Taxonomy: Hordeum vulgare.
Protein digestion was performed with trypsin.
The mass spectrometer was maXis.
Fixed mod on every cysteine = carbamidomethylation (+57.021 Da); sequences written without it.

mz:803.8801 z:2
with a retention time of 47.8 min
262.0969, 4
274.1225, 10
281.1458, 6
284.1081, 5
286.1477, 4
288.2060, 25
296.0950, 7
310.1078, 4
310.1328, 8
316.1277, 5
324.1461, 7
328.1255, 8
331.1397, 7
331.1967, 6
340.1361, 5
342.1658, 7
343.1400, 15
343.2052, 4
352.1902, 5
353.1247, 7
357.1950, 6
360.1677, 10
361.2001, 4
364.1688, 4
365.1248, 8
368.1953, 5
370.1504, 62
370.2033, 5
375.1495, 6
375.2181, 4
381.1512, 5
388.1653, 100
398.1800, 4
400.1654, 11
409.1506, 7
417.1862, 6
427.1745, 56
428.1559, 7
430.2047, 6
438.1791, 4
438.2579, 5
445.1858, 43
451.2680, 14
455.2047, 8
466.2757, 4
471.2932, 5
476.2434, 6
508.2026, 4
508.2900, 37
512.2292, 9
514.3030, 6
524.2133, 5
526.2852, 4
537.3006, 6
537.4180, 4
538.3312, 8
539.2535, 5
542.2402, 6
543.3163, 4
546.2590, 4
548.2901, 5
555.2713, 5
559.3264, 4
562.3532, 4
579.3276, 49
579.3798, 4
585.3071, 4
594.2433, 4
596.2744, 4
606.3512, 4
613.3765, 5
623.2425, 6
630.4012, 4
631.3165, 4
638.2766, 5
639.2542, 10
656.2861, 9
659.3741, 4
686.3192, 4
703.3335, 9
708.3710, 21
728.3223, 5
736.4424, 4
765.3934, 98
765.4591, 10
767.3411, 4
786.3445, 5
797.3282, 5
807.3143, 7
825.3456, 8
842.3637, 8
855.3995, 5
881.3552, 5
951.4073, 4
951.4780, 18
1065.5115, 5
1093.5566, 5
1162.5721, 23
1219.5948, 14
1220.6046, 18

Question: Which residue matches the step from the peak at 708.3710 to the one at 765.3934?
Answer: It works out to 57.0224, which fits glycine (G) (residue mass 57.0215).

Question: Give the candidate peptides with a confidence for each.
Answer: NSWGPNWGEAGYLR
Probability correct: 0.99
Also possible: -

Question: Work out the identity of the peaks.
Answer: {"y2 +LR": 288.2060, "y3 +Y": 451.2680, "y4 +G": 508.2900, "y5 +A": 579.3276, "y6 +E": 708.3710, "y7 +G": 765.3934, "y8 +W": 951.4780, "y8++": 476.2434, "y9 +N": 1065.5115, "y10 +P": 1162.5721, "y11 +G": 1219.5948, "y12++ +W": 703.3335, "b3 +NSW": 388.1653, "b4 +G": 445.1858, "b5 +P": 542.2402, "b6 +N": 656.2861, "b7 +W": 842.3637, "b3-H2O": 370.1504, "b4-H2O": 427.1745, "b4-NH3": 428.1559, "b6-H2O": 638.2766, "b6-NH3": 639.2542, "b7-NH3": 825.3456, "a3": 360.1677, "int SW": 274.1225, "int SWG": 331.1397, "int WGPN": 455.2047, "y11 iso1": 1220.6046}

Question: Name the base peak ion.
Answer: m/z 388.1653 is identified as b3, representing the first 3 residues (NSW), charge 1+.

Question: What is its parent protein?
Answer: Papain-like cysteine proteinase (pap-7, B4ESE9), residues 329 to 342; number of other genes with the same peptide: 1.

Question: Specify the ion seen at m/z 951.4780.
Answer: The identity of the m/z 951.4780 peak is y8: the last 8 residues (WGEAGYLR), charge 1+.

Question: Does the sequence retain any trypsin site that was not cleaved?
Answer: None.